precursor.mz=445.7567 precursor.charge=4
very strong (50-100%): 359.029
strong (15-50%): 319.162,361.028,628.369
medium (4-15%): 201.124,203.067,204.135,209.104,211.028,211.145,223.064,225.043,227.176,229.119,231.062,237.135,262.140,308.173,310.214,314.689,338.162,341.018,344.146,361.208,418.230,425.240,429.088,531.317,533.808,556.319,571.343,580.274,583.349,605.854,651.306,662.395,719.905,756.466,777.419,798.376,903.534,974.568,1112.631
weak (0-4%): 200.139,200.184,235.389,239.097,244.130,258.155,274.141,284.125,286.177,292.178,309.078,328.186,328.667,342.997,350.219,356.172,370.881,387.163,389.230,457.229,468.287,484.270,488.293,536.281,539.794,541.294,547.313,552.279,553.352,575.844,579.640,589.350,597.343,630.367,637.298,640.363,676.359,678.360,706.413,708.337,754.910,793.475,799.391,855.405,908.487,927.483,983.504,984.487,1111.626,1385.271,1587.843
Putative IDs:
1. IIDDIVHAFKPLVDK[+57.0215]	tentative
2. IIDDIVHAFKPLVD[+57.0215]K	doubtful
Peak annotations (first sequence): [(204.135, "y_1"), (227.176, "b_2"), (308.173, "int(VHA)"), (310.214, "int(PLV)"), (314.689, "y_5++"), (319.162, "y_2"), (328.186, "int(DIV)"), (344.146, "int(IDD)"), (350.219, "int(IVH)"), (356.172, "int(HAF)"), (418.230, "y_3"), (425.240, "int(PLVD)"), (457.229, "b_4"), (484.270, "int(HAFK)"), (531.317, "y_4"), (547.313, "y_9-H2O++"), (556.319, "y_9++"), (597.343, "y_10-NH3++"), (605.854, "y_10++"), (628.369, "y_5"), (662.395, "y_11++"), (719.905, "y_12++"), (756.466, "y_6"), (777.419, "y_13++"), (903.534, "y_7"), (974.568, "y_8"), (1111.626, "y_9")]

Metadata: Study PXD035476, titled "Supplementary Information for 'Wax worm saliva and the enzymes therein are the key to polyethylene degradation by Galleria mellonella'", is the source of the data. The sample derives from Galleria mellonella. The study asks whether wax worm (Galleria mellonella larva) saliva and its enzymes oxidize and depolymerize polyethylene. Saliva proteins were profiled by shotgun proteomics, and fractions from size exclusion and ion exchange chromatography were analysed to narrow down candidate oxidases. Recorded for this sample: material: saliva; time: larva; medium: beeswax. Protease: trypsin. Instrument | Q Exactive HF.